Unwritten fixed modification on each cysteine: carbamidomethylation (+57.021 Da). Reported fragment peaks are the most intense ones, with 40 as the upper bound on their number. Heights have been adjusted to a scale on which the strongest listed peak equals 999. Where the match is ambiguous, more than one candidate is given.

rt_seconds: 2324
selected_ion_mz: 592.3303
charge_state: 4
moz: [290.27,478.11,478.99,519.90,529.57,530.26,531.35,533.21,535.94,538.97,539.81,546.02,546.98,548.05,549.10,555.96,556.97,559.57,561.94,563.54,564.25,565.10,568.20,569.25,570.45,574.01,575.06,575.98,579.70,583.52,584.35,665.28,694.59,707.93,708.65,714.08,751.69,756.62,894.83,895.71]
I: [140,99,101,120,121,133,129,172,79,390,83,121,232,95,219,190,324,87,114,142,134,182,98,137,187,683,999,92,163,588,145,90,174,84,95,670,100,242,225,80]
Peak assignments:
y9++	538.97
y4	579.70
y5 or b11++	694.59
y17+++	714.08
b15++	894.83
Candidate sequences:
1) VQFRFNEQLKPLTADYLKR (90%)
Modified residues: none
Molecular formula: C109H172N30O29
Precursor mass error: +0.6 ppm
Explained intensity: 20%
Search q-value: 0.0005
Order taken from the database: V1-Q2, F3-K10, P11-D15, Y16-R19

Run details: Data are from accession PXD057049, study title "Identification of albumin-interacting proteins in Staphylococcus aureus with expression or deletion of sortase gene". The sample comes from Staphylococcus aureus. Sample conditions: genotype: wild type; treatment: albumin bait; extract: albumin pull-down. The digesting enzyme was trypsin. The measurements used LTQ Orbitrap Elite as the mass spectrometer and CID for fragmentation. The fragment scans are low resolution (about ±0.5 m/z).